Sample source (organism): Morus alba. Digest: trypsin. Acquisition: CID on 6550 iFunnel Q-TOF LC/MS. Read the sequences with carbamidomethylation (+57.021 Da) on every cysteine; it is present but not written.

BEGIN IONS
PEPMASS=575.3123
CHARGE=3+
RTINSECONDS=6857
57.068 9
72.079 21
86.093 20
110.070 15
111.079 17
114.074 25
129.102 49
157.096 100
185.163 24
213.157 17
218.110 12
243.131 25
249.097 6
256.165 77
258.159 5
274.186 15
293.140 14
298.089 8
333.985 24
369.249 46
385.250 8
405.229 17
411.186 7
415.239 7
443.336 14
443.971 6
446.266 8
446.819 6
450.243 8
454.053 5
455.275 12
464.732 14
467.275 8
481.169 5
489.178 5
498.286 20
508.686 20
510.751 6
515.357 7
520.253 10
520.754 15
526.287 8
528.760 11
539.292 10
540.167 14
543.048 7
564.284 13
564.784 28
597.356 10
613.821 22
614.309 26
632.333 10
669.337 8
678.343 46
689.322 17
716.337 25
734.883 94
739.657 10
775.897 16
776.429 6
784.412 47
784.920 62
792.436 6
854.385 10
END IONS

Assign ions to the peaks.
y(2) 274.186; y(3) 405.229; y(8)(2+) 464.732; y(9)(2+) 528.760; y(10)(2+) 564.284; y(11)(2+) 613.821; y(12)(2+) 678.343; y(13)(2+) 734.883; y(14)(2+) 784.412; b(1) 157.096; b(2) 256.165; b(3) 369.249; b(4) 498.286; b(5) 597.356; y(9)-17(2+) 520.253; y(12)-18(2+) 669.337; y(14)-17(2+) 775.897; a(1) 129.102; internal VL-28 185.163; internal VL 213.157; internal AQHL 450.243; imm. V 72.079; imm. H 110.070; y(14)(2+) isotope 784.920

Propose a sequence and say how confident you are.
(+43.01)-LVLEVAQHLGESMVR (confidence 0.90)

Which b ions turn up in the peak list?
b1, b2, b3, b4 and b5.

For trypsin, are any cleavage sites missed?
None.

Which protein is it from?
ATP synthase subunit beta (L484_025862, W9R2H6, Morus notabilis), residues 119 to 133.

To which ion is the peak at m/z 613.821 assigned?
At m/z 613.821 the ion is y(11)(2+), which denotes the last 11 residues (VAQHLGESMVR), charge 2+.